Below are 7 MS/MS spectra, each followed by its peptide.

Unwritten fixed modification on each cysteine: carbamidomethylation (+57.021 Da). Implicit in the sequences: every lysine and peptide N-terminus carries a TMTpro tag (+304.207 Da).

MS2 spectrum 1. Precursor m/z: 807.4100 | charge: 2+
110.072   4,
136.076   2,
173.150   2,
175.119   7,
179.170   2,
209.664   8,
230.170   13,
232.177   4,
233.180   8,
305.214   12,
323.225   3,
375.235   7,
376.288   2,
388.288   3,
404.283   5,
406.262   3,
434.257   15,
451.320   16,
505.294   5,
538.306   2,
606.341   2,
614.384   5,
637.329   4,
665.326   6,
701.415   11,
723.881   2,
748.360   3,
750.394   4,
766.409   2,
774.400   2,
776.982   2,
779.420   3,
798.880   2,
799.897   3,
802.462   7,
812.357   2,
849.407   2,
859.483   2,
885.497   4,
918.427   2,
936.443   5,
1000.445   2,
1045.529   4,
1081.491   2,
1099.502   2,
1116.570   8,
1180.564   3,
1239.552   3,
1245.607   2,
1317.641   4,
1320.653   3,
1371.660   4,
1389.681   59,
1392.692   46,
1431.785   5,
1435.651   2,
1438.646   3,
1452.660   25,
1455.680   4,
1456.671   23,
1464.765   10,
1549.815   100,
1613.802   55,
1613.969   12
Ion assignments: 451.320 (y1+); 434.257 (b1+); 305.214 (tag ion); 701.415 (y3+); 1116.570 (y7-CH4SO+); 802.462 (y4+); 665.326 (b3+); 614.384 (y2+); 936.443 (b6-CH4SO+); 505.294 (b2+); 637.329 (a3+); 1045.529 (y6-CH4SO+); 885.497 (y5-CH4SO+); 406.262 (a1+); 748.360 (b4-CH4SO+); 1180.564 (y7+); 849.407 (b5-CH4SO+); 136.076 (imm(Y)); 1099.502 (b7-CH4SO+); 812.357 (b4+); 1000.445 (b6+)
Potential peptides: {"EACM[+15.9949]TSYK": "probable"}

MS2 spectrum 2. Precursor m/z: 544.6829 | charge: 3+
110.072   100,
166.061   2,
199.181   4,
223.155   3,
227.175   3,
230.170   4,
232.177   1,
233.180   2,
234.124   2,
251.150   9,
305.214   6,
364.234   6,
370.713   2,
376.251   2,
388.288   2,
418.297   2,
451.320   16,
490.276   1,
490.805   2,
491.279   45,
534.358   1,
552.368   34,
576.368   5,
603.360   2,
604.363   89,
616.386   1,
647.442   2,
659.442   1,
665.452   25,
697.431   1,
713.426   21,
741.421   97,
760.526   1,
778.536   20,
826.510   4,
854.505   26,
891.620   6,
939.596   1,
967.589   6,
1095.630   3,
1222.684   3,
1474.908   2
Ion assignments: 110.072 (imm(H)); 741.421 (b4+); 604.363 (b3+); 491.279 (b2+); 552.368 (y2+); 854.505 (b5+); 665.452 (y3+); 713.426 (a4+); 778.536 (y4+); 451.320 (y1+); 251.150 (LH internal); 364.234 (LHL internal); 967.589 (b6+); 305.214 (tag ion); 891.620 (y5+); 576.368 (a3+); 826.510 (a5+); 199.181 (LL-CO internal); 227.175 (LL internal); 223.155 (LH-CO internal); 376.251 (b1+); 647.442 (y3-H2O+); 534.358 (y2-H2O+); 939.596 (a6+); 760.526 (y4-H2O+)
Potential peptides: {"ADLHLLLTK": "confident"}

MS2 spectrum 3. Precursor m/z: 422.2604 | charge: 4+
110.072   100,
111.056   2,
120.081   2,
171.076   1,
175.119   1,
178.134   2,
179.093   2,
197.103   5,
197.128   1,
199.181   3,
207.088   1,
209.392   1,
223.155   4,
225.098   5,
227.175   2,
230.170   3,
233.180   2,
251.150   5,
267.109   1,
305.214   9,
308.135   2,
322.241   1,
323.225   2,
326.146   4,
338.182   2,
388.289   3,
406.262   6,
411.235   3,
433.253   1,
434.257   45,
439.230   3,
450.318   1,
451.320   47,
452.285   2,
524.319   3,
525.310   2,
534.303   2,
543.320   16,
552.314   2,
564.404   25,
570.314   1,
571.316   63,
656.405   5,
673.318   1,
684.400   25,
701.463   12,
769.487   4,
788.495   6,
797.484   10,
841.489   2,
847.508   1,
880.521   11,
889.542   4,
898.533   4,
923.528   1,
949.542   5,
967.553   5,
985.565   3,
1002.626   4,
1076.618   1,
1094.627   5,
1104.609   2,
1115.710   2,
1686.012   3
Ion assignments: 110.072 (imm(H)); 571.316 (b2+); 451.320 (y1+); 434.257 (b1+); 684.400 (b3+); 564.404 (y2+); 543.320 (a2+); 701.463 (y3+); 880.521 (b5-H2O+); 797.484 (b4+); 305.214 (tag ion); 406.262 (a1+); 788.495 (y4+); 656.405 (a3+); 225.098 (SH internal); 967.553 (b6-H2O+); 197.103 (SH-CO internal); 251.150 (HL internal); 889.542 (y5+); 1002.626 (y6+); 223.155 (HL-CO internal); 326.146 (TSH internal); 769.487 (a4+); 898.533 (b5+); 985.565 (b6+); 1686.012 (precursor+); 199.181 (LL-CO internal); 439.230 (LTSH internal); 308.135 (TSH-H2O internal); 1104.609 (b7-H2O+); 227.175 (LL internal); 338.182 (SHL internal); 1115.710 (y7+); 207.088 (SH-H2O internal)
Potential peptides: {"EHLLTSHLK": "confident"}

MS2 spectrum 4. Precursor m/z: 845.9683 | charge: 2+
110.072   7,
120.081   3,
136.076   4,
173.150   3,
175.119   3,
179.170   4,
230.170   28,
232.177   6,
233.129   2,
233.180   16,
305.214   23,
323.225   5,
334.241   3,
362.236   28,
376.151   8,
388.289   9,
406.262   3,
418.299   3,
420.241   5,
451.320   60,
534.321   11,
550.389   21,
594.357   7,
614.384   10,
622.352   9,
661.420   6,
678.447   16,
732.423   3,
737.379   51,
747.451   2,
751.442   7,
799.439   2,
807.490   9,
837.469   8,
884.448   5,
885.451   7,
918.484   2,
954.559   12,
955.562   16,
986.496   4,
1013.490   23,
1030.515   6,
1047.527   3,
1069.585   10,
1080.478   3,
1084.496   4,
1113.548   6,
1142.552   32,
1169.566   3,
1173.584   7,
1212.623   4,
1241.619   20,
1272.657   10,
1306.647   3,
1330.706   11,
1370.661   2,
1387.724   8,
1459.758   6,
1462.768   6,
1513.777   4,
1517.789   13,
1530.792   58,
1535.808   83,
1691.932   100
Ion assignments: 451.320 (y1+); 737.379 (b4+); 362.236 (b1+); 1013.490 (b6+); 305.214 (tag ion); 550.389 (y2+); 678.447 (y3+); 954.559 (y5+); 1069.585 (y6+); 622.352 (b3+); 807.490 (y4+); 376.151 (PYD internal); 594.357 (a3+); 661.420 (y3-NH3+); 884.448 (b5+); 136.076 (imm(Y)); 120.081 (imm(F)); 334.241 (a1+)
Potential peptides: {"GPYDFEQVK": "confident"}

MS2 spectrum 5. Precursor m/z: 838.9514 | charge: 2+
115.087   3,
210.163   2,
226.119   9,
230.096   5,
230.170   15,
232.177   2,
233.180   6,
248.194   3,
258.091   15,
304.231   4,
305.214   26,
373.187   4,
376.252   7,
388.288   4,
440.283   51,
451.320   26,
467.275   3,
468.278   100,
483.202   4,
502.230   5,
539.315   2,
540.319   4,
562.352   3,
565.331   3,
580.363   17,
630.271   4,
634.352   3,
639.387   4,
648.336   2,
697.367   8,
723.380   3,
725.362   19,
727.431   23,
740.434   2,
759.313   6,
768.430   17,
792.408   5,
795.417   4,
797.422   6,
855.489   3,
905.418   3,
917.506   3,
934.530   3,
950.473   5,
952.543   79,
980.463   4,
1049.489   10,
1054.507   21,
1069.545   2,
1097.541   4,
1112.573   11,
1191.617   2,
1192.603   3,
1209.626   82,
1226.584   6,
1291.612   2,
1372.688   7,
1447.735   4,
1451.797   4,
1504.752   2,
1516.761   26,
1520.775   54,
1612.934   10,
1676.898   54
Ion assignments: 468.278 (b1+); 1209.626 (y7+); 952.543 (y5+); 1676.898 (precursor+); 440.283 (a1+); 305.214 (tag ion); 451.320 (y1+); 727.431 (y3+); 725.362 (b3+); 580.363 (y2+); 258.091 (PC internal); 1112.573 (y6+); 226.119 (PQ internal); 697.367 (a3+); 759.313 (PCPQFE internal); 1226.584 (b7+); 230.096 (PC-CO internal); 950.473 (b5+); 502.230 (PQFE internal); 483.202 (PCPQ internal); 1097.541 (b6+); 373.187 (PQF internal); 630.271 (PCPQF internal); 855.489 (y4+); 934.530 (y5-H2O+); 1192.603 (y7-NH3+); 562.352 (y2-H2O+); 565.331 (b2+); 1191.617 (y7-H2O+); 1069.545 (a6+)
Potential peptides: {"YPCPQFEK": "confident"}

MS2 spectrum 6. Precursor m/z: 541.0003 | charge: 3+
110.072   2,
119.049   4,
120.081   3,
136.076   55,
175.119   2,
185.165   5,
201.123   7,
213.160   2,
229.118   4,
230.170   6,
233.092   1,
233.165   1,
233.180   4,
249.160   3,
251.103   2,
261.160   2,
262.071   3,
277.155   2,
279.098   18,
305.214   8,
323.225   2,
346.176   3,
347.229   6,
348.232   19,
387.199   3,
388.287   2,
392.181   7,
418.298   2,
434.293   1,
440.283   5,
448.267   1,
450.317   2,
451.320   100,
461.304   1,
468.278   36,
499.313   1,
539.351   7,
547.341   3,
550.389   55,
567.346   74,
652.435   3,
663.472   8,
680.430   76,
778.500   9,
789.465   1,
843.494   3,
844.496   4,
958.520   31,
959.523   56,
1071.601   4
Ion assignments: 451.320 (y1+); 680.430 (b3+); 567.346 (b2+); 136.076 (imm(Y)); 550.389 (y2+); 468.278 (b1+); 958.520 (b5+); 279.098 (YD internal); 778.500 (y4+); 305.214 (tag ion); 663.472 (y3+); 201.123 (DL-CO internal); 392.181 (LYD internal); 539.351 (a2+); 185.165 (VL-CO internal); 440.283 (a1+); 844.496 (b4+ M+1); 1071.601 (b6+); 229.118 (DL internal); 652.435 (a3+); 843.494 (b4+); 249.160 (LY-CO internal); 277.155 (LY internal); 251.103 (YD-CO internal); 213.160 (VL internal); 434.293 (y1-NH3+)
Potential peptides: {"YVLYDLVK": "confident"}

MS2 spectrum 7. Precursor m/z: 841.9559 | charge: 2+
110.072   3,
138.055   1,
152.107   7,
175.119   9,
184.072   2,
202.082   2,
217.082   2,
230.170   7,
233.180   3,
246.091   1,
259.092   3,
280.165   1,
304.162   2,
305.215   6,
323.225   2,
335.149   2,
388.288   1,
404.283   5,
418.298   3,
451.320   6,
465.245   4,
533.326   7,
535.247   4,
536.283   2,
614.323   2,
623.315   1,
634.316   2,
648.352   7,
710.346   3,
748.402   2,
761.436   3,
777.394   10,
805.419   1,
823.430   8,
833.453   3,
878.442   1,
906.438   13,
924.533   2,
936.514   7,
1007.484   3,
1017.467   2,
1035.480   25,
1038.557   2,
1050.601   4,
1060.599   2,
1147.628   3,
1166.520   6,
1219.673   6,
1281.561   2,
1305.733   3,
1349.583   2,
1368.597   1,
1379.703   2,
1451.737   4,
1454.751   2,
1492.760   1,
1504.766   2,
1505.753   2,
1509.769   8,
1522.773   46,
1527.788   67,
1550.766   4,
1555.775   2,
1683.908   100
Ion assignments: 175.119 (y1+); 823.430 (b5+); 936.514 (b6+); 305.215 (tag ion); 465.245 (b1+); 535.247 (y5+); 1147.628 (y11+); 710.346 (b4+); 304.162 (y2+); 1060.599 (y10+); 536.283 (b2+); 634.316 (y6+); 805.419 (b5-H2O+); 623.315 (b3+)
Potential peptides: {"CASSLILVGSSER": "probable"}

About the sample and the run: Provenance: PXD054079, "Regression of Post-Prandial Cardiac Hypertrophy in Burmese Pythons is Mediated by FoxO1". The biological material was derived from Python bivittatus. The study asks how post-prandial cardiac hypertrophy in Burmese pythons regresses during fasting after a meal. Python ventricular tissue from several feeding timepoints (2 pythons per timepoint, 2 preparations per ventricle) was profiled by TMT-based proteomics alongside transcriptomics, and FoxO1 function was tested in cultured cardiomyocytes treated with post-fed python plasma. The proteins had been digested by trypsin. MS instrument: Q Exactive HF-X. Processing: isotope clusters collapsed and converted to charge 1; other peaks left as measured.